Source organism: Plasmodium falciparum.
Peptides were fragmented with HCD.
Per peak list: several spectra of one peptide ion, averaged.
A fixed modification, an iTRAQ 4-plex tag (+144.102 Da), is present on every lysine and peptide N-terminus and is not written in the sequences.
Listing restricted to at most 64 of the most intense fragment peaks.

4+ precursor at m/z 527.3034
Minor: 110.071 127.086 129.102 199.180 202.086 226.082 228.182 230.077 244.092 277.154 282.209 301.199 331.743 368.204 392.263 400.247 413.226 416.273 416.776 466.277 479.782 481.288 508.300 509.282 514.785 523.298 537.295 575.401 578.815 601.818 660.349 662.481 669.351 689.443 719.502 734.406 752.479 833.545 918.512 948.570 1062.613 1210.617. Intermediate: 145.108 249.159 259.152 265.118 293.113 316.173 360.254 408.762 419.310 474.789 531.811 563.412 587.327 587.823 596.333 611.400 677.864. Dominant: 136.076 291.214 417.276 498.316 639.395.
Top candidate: NGPLIIYENDNGVKK
Assignment confidence: high, 99%
PTMs: only the fixed ones
Molecular formula: C86[13C]9H156N23[15N]3O27
Calculated monoisotopic mass: 2105.1846 Da
Order taken from the database: none
Assignments: 136.076 is Imm-Y, 145.108 is intact tag, 202.086 is internal-ND-CO, 226.082 is internal-EN-H2O, 230.077 is internal-ND, 244.092 is internal-EN, 249.159 is internal-IY-CO, 259.152 is b1, 265.118 is internal-YE-CO, 277.154 is internal-IY, 282.209 is y2++, 291.214 is y1, 293.113 is internal-YE, 316.173 is b2, 331.743 is y3++, 360.254 is y4++, 408.762 is y5-NH3++, 413.226 is b3, 417.276 is y5++, 466.277 is y6-NH3++, 474.789 is y6++, 508.300 is b4-H2O, 509.282 is b4-NH3, 523.298 is y7-NH3++, 531.811 is y7++, 563.412 is y2, 587.327 is y8-H2O++, 587.823 is y8-NH3++, 596.333 is y8++, 611.400 is a5, 639.395 is b5, 662.481 is y3, 669.351 is y9-NH3++, 677.864 is y9++, 719.502 is y4, 734.406 is y10++, 752.479 is b6, 833.545 is y5, 948.570 is y6, 1062.613 is y7